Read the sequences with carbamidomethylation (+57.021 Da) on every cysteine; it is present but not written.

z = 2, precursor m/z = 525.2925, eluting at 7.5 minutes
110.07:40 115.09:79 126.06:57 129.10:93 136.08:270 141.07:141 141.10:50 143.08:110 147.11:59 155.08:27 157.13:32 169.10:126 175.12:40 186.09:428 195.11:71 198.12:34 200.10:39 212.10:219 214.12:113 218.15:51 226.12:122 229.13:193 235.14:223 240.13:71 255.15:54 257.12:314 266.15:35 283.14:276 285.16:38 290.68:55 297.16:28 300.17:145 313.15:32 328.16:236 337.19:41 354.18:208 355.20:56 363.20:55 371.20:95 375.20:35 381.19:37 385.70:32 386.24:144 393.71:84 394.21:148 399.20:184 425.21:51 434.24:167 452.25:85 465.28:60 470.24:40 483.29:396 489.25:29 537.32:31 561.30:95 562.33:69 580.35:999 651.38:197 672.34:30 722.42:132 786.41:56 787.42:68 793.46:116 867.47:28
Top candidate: GGAAAAAPPPAAK
Conf.: very strong, 99%
Mods: none | Explained intensity: 64% | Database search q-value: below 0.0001 | Neutral mass: 1048.570 Da | Order taken from the database: G1-A3, P10-A11
Ions assigned:
115.09 internal-AA-CO
129.10 y1-H2O
141.10 internal-AP-CO
143.08 internal-AA
147.11 y1
169.10 internal-AP
186.09 b3
195.11 internal-PP
200.10 internal-GAA
214.12 internal-AAA
218.15 y2
229.13 a4
240.13 internal-AAP
257.12 b4
266.15 internal-APP
285.16 internal-AAAA
290.68 y6^2+
300.17 a5
328.16 b5
337.19 internal-AAPP
363.20 internal-APPP
371.20 a6
381.19 b6-H2O
386.24 y4
399.20 b6
434.24 internal-PPPAA
470.24 b7
483.29 y5
580.35 y6
651.38 y7
722.42 y8
793.46 y9

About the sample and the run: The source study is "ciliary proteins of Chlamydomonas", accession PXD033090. Sample: Chlamydomonas reinhardtii. The study asks how different transition zone proteins control the protein composition of cilia in Chlamydomonas reinhardtii. Cilia were isolated from wild type and three transition zone mutants (tctn1, cep290, nphp4) and profiled by label-free proteomics. Conditions of this sample: strain: 21gr (CC-1690, mt+); genotype: wild type; material: cilia. For digestion, trypsin was used. MS/MS on Q Exactive HF, fragmentation by HCD.